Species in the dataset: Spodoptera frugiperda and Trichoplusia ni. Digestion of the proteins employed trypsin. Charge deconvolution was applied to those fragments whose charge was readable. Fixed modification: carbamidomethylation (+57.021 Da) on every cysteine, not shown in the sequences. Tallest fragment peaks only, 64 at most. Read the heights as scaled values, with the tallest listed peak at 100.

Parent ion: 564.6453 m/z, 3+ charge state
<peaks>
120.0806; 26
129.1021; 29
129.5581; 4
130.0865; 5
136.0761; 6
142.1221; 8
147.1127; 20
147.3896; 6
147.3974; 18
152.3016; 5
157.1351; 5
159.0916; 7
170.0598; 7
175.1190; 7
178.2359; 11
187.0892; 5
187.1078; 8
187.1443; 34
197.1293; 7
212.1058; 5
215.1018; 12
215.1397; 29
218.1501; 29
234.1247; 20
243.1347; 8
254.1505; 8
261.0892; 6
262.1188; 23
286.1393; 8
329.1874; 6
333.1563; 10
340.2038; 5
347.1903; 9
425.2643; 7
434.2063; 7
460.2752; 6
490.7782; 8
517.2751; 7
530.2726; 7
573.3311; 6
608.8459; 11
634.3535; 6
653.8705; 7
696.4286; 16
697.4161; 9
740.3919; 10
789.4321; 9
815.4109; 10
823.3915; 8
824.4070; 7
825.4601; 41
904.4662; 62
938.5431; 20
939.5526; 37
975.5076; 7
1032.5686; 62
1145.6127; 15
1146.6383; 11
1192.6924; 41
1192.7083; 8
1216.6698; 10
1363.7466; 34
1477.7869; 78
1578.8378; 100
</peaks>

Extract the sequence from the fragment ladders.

Charge 3+ and m/z 564.6453 put the neutral mass of the precursor at 1690.914 Da.

We read the y series from the C-terminus, starting from water plus a proton (19.018):
y1 147.1127: +128.0949 = K
y2 218.1501: +71.0374 = A
y3 347.1903: +129.0402 = E
y4 460.2752: +113.0849 = L/I
y 789.4321: +329.1569 = unidentified residues
y 904.4662: +115.0341 = D
y 1032.5686: +128.1024 = K
y 1216.6698: +184.1012 = tentatively A + L/I, or P + S, order unknown
y 1363.7466: +147.0768 = F
y 1477.7869: +114.0403 = N
y 1578.8378: +101.0509 = T
End of the y ladder to MH+: 113.08 = L/I

b series (read from the N-terminus; start 1.007, a proton):
b2 215.1397: +214.1324 = tentatively L/I + T, order unknown
b3 329.1874: +114.0477 = N

Together the steps give LTNF<184.1012>KD<329.1569>LEAK, with each open stretch written as its mass. Any L could be I.

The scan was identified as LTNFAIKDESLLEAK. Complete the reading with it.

184.1012: AI, 184.121 by calculation
329.1569: ESL, 329.159 by calculation
Whole peptide: calculated 1690.914 Da, measured 1690.914.

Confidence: near certain, 99%
Peak identities: 120.0806 is F immonium, 129.1021 is y1-H2O+, 130.0865 is y1-NH3+, 147.1127 is y1+, 187.1443 is a2+, 197.1293 is b2-H2O+, 215.1397 is b2+, 218.1501 is y2+, 234.1247 is internal-NF-CO, 243.1347 is internal-LE, 262.1188 is internal-NF, 329.1874 is b3+, 333.1563 is internal-NFA, 347.1903 is y3+, 434.2063 is internal-TNFA, 460.2752 is y4+, 573.3311 is y10++, 608.8459 is y11++, 789.4321 is y7+, 904.4662 is y8+, 1032.5686 is y9+, 1216.6698 is y11+, 1363.7466 is y12+, 1477.7869 is y13+, 1578.8378 is y14+